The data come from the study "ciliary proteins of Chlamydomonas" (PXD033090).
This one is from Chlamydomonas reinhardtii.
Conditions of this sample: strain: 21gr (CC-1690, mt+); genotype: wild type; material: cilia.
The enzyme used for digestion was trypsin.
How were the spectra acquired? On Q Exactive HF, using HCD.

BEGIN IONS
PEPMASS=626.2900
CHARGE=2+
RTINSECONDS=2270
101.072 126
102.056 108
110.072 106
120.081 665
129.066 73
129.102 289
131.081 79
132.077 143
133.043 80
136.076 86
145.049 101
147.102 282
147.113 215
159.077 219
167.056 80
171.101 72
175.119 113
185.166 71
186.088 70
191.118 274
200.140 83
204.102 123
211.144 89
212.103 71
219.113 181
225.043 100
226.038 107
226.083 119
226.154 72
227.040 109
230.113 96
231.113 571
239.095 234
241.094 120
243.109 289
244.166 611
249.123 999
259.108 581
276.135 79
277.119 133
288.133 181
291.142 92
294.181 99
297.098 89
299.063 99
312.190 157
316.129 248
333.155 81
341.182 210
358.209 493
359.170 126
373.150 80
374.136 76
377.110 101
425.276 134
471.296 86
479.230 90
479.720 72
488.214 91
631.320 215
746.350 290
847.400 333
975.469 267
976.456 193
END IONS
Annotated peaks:
147.113	y1
244.166	y2
358.209	y3
471.296	y4
631.320	y5
746.350	y6
847.400	y7
277.119	b2
129.102	y1-H2O
226.154	y2-H2O
341.182	y3-NH3
479.230	y9-H2O++
479.720	y9-NH3++
259.108	b2-H2O
316.129	b3-H2O
488.214	b5-H2O
102.056	a1
249.123	a2
101.072	internal-GA-CO
129.066	internal-GA
212.103	internal-NP
230.113	internal-GAT
276.135	internal-FGA
377.110	internal-TDC[+57.0215]
120.081	imm(F)
133.043	imm(C(cam))
Top candidate: EFGATDC[+57.0215]INPK
Reliability: 99%
Next best: none in contention
Molecular formula: C53H82N14O19S
Order taken from the database: E1-F2, G3-A4